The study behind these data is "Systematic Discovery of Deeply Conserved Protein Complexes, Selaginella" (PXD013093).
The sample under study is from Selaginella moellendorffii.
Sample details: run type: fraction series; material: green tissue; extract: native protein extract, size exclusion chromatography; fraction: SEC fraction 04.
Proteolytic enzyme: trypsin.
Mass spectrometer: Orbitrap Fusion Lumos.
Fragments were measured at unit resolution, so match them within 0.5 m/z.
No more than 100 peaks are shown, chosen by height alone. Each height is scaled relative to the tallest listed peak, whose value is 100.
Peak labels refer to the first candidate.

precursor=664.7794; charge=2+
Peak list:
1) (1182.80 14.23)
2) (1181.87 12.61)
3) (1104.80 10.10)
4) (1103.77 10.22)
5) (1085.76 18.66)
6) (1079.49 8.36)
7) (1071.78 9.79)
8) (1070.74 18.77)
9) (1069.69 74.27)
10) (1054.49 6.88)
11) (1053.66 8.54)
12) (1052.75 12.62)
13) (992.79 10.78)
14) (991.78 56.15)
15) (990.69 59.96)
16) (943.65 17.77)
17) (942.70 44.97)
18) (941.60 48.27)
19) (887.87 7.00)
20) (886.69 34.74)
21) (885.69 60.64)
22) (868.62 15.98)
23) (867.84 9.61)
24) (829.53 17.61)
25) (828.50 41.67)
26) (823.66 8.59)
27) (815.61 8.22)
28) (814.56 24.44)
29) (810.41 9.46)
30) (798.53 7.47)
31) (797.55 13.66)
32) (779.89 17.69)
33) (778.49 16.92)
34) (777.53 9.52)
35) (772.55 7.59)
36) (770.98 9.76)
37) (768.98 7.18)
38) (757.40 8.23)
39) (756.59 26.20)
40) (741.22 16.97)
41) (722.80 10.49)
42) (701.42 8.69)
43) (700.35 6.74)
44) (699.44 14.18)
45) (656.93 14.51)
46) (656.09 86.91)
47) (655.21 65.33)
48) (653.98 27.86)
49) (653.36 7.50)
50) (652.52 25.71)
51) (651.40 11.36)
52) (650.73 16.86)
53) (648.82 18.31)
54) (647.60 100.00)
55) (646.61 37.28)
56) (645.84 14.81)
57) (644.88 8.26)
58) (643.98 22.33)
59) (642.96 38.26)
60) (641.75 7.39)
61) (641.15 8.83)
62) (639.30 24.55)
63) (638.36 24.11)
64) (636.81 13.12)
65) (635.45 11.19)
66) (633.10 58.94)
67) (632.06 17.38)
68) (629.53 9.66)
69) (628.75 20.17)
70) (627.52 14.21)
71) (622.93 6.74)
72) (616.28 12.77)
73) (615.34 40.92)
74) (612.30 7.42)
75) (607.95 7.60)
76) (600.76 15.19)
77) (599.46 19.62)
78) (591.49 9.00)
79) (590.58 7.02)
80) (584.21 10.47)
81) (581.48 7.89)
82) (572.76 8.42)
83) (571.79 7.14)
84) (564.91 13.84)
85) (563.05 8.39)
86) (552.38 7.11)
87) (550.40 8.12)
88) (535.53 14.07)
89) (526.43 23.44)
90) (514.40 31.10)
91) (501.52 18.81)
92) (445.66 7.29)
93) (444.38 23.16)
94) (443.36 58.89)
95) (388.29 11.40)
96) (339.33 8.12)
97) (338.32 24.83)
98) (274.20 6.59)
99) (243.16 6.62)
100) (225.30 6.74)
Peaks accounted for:
552.38: y4
699.44: y5
828.50: y6
941.60: y7
1069.69: y8
599.46: y9++
388.29: b3
501.52: b4
777.53: b6
1182.80: b9
590.58: y9-H2O++
243.16: b2-NH3
612.30: b5-H2O
656.09: precursor-H2O++
700.35: y5 iso1
829.53: y6 iso1
1070.74: y8 iso1
Top candidate: MQQLEM(+15.99)EM(+15.99)EK (secure)
Calculated monoisotopic mass: 1327.5458 Da; Mass error: -1.2 ppm; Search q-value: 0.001; Species: Selaginella moellendorffii; Neutral mass: 1327.544 Da; Residues whose order the peaks leave open: E7-E9